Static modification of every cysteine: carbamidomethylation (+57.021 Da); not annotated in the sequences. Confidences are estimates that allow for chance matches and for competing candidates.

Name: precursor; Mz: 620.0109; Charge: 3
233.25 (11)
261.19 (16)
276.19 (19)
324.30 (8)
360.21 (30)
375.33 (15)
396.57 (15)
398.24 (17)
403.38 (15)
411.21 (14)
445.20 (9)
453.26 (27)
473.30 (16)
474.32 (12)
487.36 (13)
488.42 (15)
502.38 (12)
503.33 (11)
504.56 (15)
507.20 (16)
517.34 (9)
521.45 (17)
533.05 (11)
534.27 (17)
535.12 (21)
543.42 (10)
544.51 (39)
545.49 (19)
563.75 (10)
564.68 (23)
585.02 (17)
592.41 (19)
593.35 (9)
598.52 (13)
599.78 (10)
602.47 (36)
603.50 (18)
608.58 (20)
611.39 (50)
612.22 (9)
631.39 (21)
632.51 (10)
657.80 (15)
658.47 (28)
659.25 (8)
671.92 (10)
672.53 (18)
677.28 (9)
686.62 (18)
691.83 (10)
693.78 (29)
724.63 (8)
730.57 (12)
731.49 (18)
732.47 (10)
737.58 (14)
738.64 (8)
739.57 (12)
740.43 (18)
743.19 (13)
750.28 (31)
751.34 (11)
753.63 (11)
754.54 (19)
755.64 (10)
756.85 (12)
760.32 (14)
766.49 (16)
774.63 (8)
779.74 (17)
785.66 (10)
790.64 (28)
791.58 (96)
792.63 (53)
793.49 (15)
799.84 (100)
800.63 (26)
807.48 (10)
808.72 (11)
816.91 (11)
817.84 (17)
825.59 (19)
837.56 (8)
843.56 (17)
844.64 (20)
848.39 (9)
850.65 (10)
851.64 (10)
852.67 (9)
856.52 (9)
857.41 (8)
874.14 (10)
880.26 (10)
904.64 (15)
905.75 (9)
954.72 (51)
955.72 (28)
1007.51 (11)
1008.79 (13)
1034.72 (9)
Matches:
- LFVLAPLAEICQQVEK: 99%
Mods: only the fixed ones | Formula: C85H140N20O24S | Monoisotopic mass: 1857.0070 Da | Mass error: +2.1 ppm | Matched intensity: 35% | Bonds covered: 13 of 15 | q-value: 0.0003 | Observed mass: 1857.011 Da
Matched peaks: {"233.25": "a2", "261.19": "b2", "276.19": "y2", "360.21": "b3", "375.33": "y3", "473.30": "b4", "503.33": "y4", "517.34": "y8^2", "544.51": "b5", "631.39": "y5", "632.51": "y5 isotope", "750.28": "y13^2", "754.54": "b7", "755.64": "b7 isotope", "791.58": "y6", "792.63": "y6 isotope", "799.84": "y14^2", "825.59": "b8", "856.52": "b15^2", "954.72": "b9", "955.72": "b9 isotope"}

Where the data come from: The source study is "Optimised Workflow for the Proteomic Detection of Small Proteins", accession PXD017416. The sample analysed here came from Bacillus subtilis subsp. subtilis str. 168. The sample: strain: 168 trp+; material: cells; extract: trypsin digest; method: LTQ Orbitrap Elite, CID. The sample was digested using trypsin. Peptide fragmentation: CID. Fragment masses are of low resolution, good to about 0.5 m/z.